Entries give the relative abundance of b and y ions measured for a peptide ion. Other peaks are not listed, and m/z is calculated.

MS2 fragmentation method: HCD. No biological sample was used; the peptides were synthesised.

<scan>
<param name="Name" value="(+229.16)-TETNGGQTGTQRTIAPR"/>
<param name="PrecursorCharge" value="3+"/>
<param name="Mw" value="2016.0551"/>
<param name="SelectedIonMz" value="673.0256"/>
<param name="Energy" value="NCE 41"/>
<mz>175.119 272.172 331.218 343.209 456.293 460.260 500.288 557.341 561.308 671.863 675.351 728.884 730.868 732.373 779.408 781.392 789.394 837.934 843.930 873.453 917.453 921.979</mz>
<rel_int>100.0 81.8 51.1 68.2 29.5 77.3 13.6 67.0 34.1 26.1 31.8 22.7 15.9 45.5 33.0 28.4 80.7 35.2 29.5 38.6 40.9 52.3</rel_int>
<assignment>"y1" "y2" "b1" "y3" "y4" "b2" "y9++" "y5" "b3" "y13++" "b4" "y14++" "b12++" "b5" "y15++" "b13++" "b6" "b14++" "y16++" "b15++" "b7" "b16++"</assignment>
</scan>

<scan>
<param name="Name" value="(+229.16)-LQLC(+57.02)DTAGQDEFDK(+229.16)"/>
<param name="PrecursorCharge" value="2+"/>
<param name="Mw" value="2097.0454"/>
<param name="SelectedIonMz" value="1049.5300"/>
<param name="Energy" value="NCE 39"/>
<mz>343.254 376.276 471.313 491.303 584.397 638.371 744.428 767.414 859.455 882.441 960.502 1010.499 1031.539 1067.521 1088.561 1138.558 1216.619 1239.605 1331.646 1354.632 1514.663</mz>
<rel_int>52.0 100.0 67.0 15.0 21.0 15.0 12.0 23.0 48.0 11.0 13.0 4.0 10.0 14.0 6.0 9.0 5.0 15.0 12.0 6.0 4.0</rel_int>
<assignment>"b1" "y1" "b2" "y2" "b3" "y3" "b4" "y4" "b5" "y5" "b6" "y6" "b7" "y7" "b8" "y8" "b9" "y9" "b10" "y10" "y11"</assignment>
</scan>

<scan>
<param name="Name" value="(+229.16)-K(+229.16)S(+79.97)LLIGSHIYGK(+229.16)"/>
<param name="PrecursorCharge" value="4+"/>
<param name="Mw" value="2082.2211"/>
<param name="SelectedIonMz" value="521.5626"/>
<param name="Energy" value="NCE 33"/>
<mz>294.218 298.684 355.226 376.276 377.717 423.755 433.297 443.941 458.935 490.801 495.782 496.630 547.343 550.984 552.324 575.854 596.361 608.866 619.370 665.408 687.899 709.445</mz>
<rel_int>3.0 3.0 4.0 6.0 6.0 3.0 53.0 5.0 66.0 8.0 1.0 16.0 7.0 4.0 2.0 6.0 100.0 2.0 10.0 4.0 18.0 10.0</rel_int>
<assignment>"b1++" "y3++" "y4++" "y1" "b2++" "y5++" "y2" "y10+++" "b8+++" "b4++" "y7++" "b9+++" "b5++" "b10+++" "y8++" "b6++" "y3" "y9++" "b7++" "y10++" "b8++" "y4"</assignment>
</scan>

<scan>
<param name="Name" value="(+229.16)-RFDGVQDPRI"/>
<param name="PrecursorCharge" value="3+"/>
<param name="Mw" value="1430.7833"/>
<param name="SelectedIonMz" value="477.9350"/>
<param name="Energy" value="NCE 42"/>
<mz>132.102 193.639 267.173 288.203 324.687 353.198 385.256 402.732 466.761 523.767 524.275 533.340 648.367 705.388 804.457</mz>
<rel_int>1.0 8.0 2.0 4.0 61.0 22.0 100.0 8.0 22.0 1.0 33.0 1.0 5.0 7.0 6.0</rel_int>
<assignment>"y1" "b1++" "b2++" "y2" "b3++" "b4++" "y3" "b5++" "b6++" "y9++" "b7++" "b2" "b3" "b4" "b5"</assignment>
</scan>

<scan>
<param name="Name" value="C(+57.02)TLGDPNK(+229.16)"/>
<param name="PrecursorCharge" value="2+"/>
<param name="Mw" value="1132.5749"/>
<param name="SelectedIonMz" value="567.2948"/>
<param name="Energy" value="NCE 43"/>
<mz>262.086 375.170 376.276 490.319 587.371 702.398 759.420 872.504</mz>
<rel_int>21.0 4.0 32.0 19.0 100.0 4.0 11.0 5.0</rel_int>
<assignment>"b2" "b3" "y1" "y2" "y3" "y4" "y5" "y6"</assignment>
</scan>

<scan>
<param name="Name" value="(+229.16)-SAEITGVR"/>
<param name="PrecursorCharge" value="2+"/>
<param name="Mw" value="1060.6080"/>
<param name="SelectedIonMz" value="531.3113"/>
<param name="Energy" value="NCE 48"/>
<mz>175.119 274.187 317.202 331.209 388.239 432.257 517.282 545.341 630.366 674.383 731.414 745.420 788.435</mz>
<rel_int>93.0 6.0 27.0 11.0 34.0 8.0 100.0 14.0 16.0 2.0 7.0 5.0 9.0</rel_int>
<assignment>"y1" "y2" "b1" "y3" "b2" "y4" "b3" "y5" "b4" "y6" "b5" "y7" "b6"</assignment>
</scan>

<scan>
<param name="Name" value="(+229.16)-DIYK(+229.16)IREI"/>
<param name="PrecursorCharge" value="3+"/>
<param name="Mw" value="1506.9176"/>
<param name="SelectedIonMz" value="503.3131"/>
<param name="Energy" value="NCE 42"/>
<mz>132.102 345.197 417.246 458.281 489.805 525.829 530.330 546.347 582.371 621.345 1050.651</mz>
<rel_int>8.0 47.0 8.0 36.0 100.0 29.0 7.0 24.0 29.0 18.0 3.0</rel_int>
<assignment>"y1" "b1" "y3" "b2" "b4++" "y6++" "y4" "b5++" "y7++" "b3" "y6"</assignment>
</scan>

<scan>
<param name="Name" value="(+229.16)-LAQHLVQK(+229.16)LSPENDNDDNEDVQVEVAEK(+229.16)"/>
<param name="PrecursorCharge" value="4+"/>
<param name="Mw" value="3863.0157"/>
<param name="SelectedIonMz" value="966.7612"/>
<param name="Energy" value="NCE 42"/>
<mz>340.208 343.254 376.276 396.750 414.291 446.284 459.631 497.325 505.318 526.336 542.350 576.355 675.424 678.058 679.409 688.943 745.485 754.415 789.001 792.493 804.466 891.561 902.048 903.535 959.070 1016.583 1019.620 1031.593 1073.605 1131.118 1188.632 1367.688</mz>
<rel_int>46.0 22.0 82.0 16.0 22.0 8.0 4.0 4.0 64.0 6.0 65.0 100.0 51.0 4.0 39.0 50.0 36.0 3.0 42.0 22.0 45.0 10.0 8.0 28.0 6.0 13.0 9.0 9.0 3.0 4.0 5.0 3.0</rel_int>
<assignment>"b4++" "b1" "y1" "b5++" "b2" "b6++" "b8+++" "b9+++" "y2" "b10+++" "b3" "y3" "y4" "b14+++" "b4" "b8++" "b9++" "b16+++" "b10++" "b5" "y5" "b6" "b12++" "y6" "b13++" "b14++" "b7" "y7" "b15++" "b16++" "b17++" "b20++"</assignment>
</scan>